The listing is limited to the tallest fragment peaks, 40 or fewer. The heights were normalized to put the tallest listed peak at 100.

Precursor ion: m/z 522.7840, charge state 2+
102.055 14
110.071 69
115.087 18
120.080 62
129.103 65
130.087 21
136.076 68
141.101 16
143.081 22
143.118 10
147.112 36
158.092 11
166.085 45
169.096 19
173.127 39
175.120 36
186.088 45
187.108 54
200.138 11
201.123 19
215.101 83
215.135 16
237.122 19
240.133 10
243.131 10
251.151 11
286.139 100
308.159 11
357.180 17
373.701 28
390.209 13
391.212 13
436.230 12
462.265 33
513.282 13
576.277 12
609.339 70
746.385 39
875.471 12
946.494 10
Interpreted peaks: y1 +R at 175.120, y4 +SLS at 462.265, y5 +F at 609.339, y6 +H at 746.385, y6^2+ at 373.701, b2 +AN at 186.088, b4 +LH at 436.230, a2 at 158.092, H immonium at 110.071, F immonium at 120.080
Plausible peptides:
* ANLHFSLSR, probability 99%
Mods: none; Formula: C46H73N15O13; Precursor mass error: +2.1 ppm; Share of listed intensity explained: 33%; Observed mass: 1043.553 Da; Order taken from the database: A1-N2, S6-S8

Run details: The material is from Arabidopsis thaliana. Proteolysis was carried out with trypsin. Recorded on Q Exactive Plus.